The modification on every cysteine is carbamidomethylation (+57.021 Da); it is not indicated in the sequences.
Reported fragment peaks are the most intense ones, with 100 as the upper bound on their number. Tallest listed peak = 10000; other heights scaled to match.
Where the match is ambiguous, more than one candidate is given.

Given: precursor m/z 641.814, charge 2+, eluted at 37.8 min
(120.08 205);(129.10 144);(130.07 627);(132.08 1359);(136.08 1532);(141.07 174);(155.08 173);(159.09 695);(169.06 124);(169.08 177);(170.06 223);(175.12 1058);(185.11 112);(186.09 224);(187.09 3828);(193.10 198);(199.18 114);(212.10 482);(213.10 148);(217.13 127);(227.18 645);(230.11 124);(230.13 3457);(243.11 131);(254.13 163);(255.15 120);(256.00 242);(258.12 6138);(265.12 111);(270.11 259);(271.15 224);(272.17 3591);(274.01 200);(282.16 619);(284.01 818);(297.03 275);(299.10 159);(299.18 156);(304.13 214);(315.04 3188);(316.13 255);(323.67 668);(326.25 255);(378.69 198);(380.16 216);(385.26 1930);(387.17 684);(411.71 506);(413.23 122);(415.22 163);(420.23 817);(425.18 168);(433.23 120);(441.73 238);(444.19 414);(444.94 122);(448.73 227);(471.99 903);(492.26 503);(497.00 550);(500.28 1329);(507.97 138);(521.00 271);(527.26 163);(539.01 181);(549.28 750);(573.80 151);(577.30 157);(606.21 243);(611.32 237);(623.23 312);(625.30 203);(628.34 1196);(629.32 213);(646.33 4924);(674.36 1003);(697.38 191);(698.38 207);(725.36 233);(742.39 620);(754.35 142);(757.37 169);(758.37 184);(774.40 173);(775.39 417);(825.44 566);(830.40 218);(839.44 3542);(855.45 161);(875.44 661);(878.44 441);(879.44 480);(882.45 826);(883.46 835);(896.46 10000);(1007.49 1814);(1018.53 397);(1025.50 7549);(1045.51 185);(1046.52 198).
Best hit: AWEGPNQDLPR 99%
Mods: none | Theoretical neutral mass: 1281.6102 Da | Share of listed intensity explained: 58% | Protein's organism: Homo sapiens | Neutral mass: 1281.613 Da
Peaks accounted for:
* 175.12 = y1 +R
* 272.17 = y2 +P
* 385.26 = y3 +L
* 500.28 = y4 +D
* 628.34 = y5 +Q
* 742.39 = y6 +N
* 839.44 = y7 +P
* 420.23 = y7 2+
* 896.46 = y8 +G
* 448.73 = y8 2+
* 1025.50 = y9 +E
* 258.12 = b2 +AW
* 387.17 = b3 +E
* 444.19 = b4 +G
* 255.15 = y2-NH3
* 611.32 = y5-NH3
* 725.36 = y6-NH3
* 411.71 = y7-NH3 2+
* 878.44 = y8-H2O
* 879.44 = y8-NH3
* 1007.49 = y9-H2O
* 230.13 = a2
* 155.08 = int GP
* 212.10 = int PN
* 243.11 = int NQ
* 316.13 = int WE
* 159.09 = immonium W

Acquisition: The biological source of the sample is Homo sapiens. Spectra were acquired by HCD fragmentation.